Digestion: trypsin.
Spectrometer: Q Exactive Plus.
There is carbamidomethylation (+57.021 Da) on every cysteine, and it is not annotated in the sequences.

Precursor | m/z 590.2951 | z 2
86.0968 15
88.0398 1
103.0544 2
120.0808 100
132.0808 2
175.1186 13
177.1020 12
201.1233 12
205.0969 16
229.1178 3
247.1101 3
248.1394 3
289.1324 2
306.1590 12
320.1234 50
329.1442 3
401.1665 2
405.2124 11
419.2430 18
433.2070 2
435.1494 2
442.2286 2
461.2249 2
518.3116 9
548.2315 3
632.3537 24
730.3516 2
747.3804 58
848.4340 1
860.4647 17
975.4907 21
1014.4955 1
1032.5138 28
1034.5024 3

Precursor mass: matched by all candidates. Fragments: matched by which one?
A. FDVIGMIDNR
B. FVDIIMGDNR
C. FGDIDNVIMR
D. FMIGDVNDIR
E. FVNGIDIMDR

C: FGDIDNVIMR. Matched ions (b and y): 2 for A, 2 for B, 13 for C, 2 for D and 2 for E.

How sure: secure
Peak annotations:
imm(F)	120.0808
y6	747.3804
b3	320.1234
y9	1032.5138
y5	632.3537
y8	975.4907
y3	419.2430
y7	860.4647
b2	205.0969
imm(L/I)	86.0968
y1	175.1186
int DI-CO	201.1233
y2	306.1590
a2	177.1020
a4	405.2124
y4	518.3116
int DI	229.1178
int DNV	329.1442
b5	548.2315
y6-NH3	730.3516
int GDID	401.1665
b4	433.2070
y2-NH3	289.1324
int IDNV	442.2286
y9-H2O	1014.4955
imm(D)	88.0398